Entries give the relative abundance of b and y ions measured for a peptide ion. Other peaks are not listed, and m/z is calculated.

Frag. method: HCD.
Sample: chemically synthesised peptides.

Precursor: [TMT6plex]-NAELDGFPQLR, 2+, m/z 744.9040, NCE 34
175.1190, int 30 = y1; 288.2030, int 4 = y2; 344.2131, int 23 = b1
415.2502, int 13 = b2; 416.2616, int 2 = y3; 513.3143, int 12 = y4
544.2928, int 24 = b3; 657.3769, int 9 = b4; 660.3828, int 2 = y5
717.4042, int 100 = y6; 772.4039, int 64 = b5; 829.4253, int 17 = b6
832.4312, int 7 = y7; 945.5153, int 10 = y8; 976.4937, int 25 = b7
1074.5579, int 6 = y9; 1145.5950, int 9 = y10; 1201.6051, int 4 = b9
1314.6891, int 4 = b10

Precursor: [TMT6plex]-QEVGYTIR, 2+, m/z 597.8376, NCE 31
175.1190, int 71 = y1; 358.2288, int 28 = b1; 487.2714, int 46 = b2
586.3398, int 33 = b3; 609.3355, int 24 = y5; 643.3613, int 41 = b4
708.4039, int 56 = y6; 806.4246, int 60 = b5; 837.4465, int 46 = y7
907.4723, int 100 = b6; 1020.5563, int 39 = b7

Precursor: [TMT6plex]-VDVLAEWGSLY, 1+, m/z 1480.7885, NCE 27
329.2386, int 4 = b1; 543.3340, int 33 = b3; 656.4180, int 29 = b4
727.4551, int 38 = b5; 856.4977, int 100 = b6; 1042.5770, int 79 = b7
1099.5985, int 39 = b8; 1186.6306, int 57 = b9; 1299.7146, int 58 = b10

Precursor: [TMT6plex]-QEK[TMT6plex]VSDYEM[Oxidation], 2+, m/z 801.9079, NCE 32
166.0532, int 4 = y1; 295.0958, int 1 = y2; 358.2288, int 5 = b1
458.1591, int 1 = y3; 472.3025, int 8 = b4++; 487.2714, int 6 = b2
515.8185, int 6 = b5++; 573.3320, int 100 = b6++; 654.8636, int 19 = b7++
719.3849, int 49 = b8++; 844.5293, int 3 = b3; 943.5977, int 2 = b4
1030.6298, int 1 = b5; 1116.5444, int 2 = y7; 1145.6566, int 5 = b6
1308.7200, int 1 = b7; 1437.7626, int 1 = b8

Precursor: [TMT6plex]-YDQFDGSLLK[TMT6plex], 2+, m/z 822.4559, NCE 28
376.2757, int 68 = y1; 393.2336, int 26 = b1; 489.3598, int 31 = y2
508.2605, int 100 = b2; 602.4438, int 15 = y3; 636.3190, int 30 = b3
689.4759, int 10 = y4; 746.4974, int 94 = y5; 783.3875, int 15 = b4
861.5243, int 25 = y6; 898.4144, int 87 = b5; 955.4359, int 11 = b6
1008.5927, int 21 = y7; 1042.4679, int 30 = b7; 1136.6512, int 29 = y8
1155.5520, int 25 = b8; 1251.6782, int 23 = y9; 1268.6360, int 24 = b9

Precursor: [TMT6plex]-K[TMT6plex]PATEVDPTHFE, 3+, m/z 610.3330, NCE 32
148.0604, int 3 = y1; 294.2177, int 5 = b1++; 295.1288, int 9 = y2
378.2626, int 2 = b3++; 428.7865, int 2 = b4++; 432.1878, int 10 = y3
493.3078, int 12 = b5++; 533.2354, int 1 = y4; 542.8420, int 7 = b6++
587.4281, int 6 = b1; 600.3555, int 100 = b7++; 630.2882, int 9 = y5
648.8818, int 10 = b8++; 699.4056, int 31 = b9++; 767.9351, int 2 = b10++
985.6083, int 1 = b5; 1199.7036, int 2 = b7

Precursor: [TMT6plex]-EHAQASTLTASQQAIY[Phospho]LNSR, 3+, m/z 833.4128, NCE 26
175.1190, int 9 = y1; 262.1510, int 9 = y2; 348.1873, int 9 = b4++
376.1939, int 16 = y3; 383.7059, int 21 = b5++; 427.2219, int 8 = b6++
477.7458, int 26 = b7++; 489.2780, int 18 = y4; 522.7473, int 9 = y8++
534.2878, int 27 = b8++; 584.8116, int 51 = b9++; 620.3302, int 27 = b10++
630.2927, int 10 = y10++; 663.8462, int 24 = b11++; 665.8112, int 8 = y11++
716.3350, int 8 = y12++; 727.8755, int 25 = b12++; 732.3076, int 50 = y5
766.4045, int 10 = b5; 791.9048, int 65 = b13++; 827.4233, int 100 = b14++
845.3917, int 52 = y6; 853.4365, int 9 = b6; 883.9653, int 13 = b15++
916.4288, int 79 = y7; 954.4843, int 10 = b7; 1044.4874, int 18 = y8
1067.5682, int 20 = b8; 1168.6160, int 8 = b9; 1259.5780, int 33 = y10
1330.6151, int 15 = y11; 1431.6628, int 12 = y12

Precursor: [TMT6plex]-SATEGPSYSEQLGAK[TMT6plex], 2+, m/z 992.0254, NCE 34
317.2022, int 46 = b1; 376.2757, int 81 = y1; 388.2393, int 50 = b2
447.3128, int 30 = y2; 489.2870, int 48 = b3; 504.3343, int 100 = y3
617.4184, int 42 = y4; 618.3297, int 92 = b4; 675.3511, int 47 = b5
683.3642, int 2 = y11++; 745.4769, int 28 = y5; 772.4039, int 3 = b6
859.4359, int 16 = b7; 874.5195, int 13 = y6; 961.5516, int 30 = y7
1022.4992, int 14 = b8; 1109.5312, int 8 = b9; 1124.6149, int 8 = y8
1211.6470, int 4 = y9; 1238.5739, int 10 = b10; 1308.6997, int 9 = y10
1365.7212, int 19 = y11; 1479.7164, int 4 = b12; 1494.7638, int 3 = y12
1536.7379, int 2 = b13; 1595.8114, int 2 = y13; 1607.7750, int 1 = b14
1666.8485, int 1 = y14

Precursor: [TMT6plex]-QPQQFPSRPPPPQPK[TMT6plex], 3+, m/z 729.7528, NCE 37
120.0811, int 4 = imm(F); 349.7236, int 1 = y4++; 358.2288, int 98 = b1
376.2757, int 7 = y1; 398.2499, int 17 = y5++; 446.7763, int 10 = y6++
455.2816, int 2 = b2; 473.3285, int 71 = y2; 495.3027, int 14 = y7++
583.3401, int 10 = b3; 599.8301, int 35 = b8++; 601.3871, int 5 = y3
648.3565, int 2 = b9++; 665.3956, int 17 = y10++; 698.4398, int 20 = y4
711.3987, int 23 = b4; 738.9299, int 12 = y11++; 745.4093, int 2 = b11++
793.9357, int 4 = b12++; 795.4926, int 40 = y5; 802.9592, int 10 = y12++
857.9650, int 10 = b13++; 858.4671, int 35 = b5; 866.9885, int 5 = y13++
892.5453, int 17 = y6; 906.4913, int 2 = b14++; 915.5148, int 100 = y14++
989.5981, int 28 = y7; 1042.5519, int 4 = b7; 1198.6531, int 4 = b8
1329.7841, int 12 = y10; 1476.8524, int 2 = y11; 1604.9110, int 1 = y12
1714.9226, int 1 = b13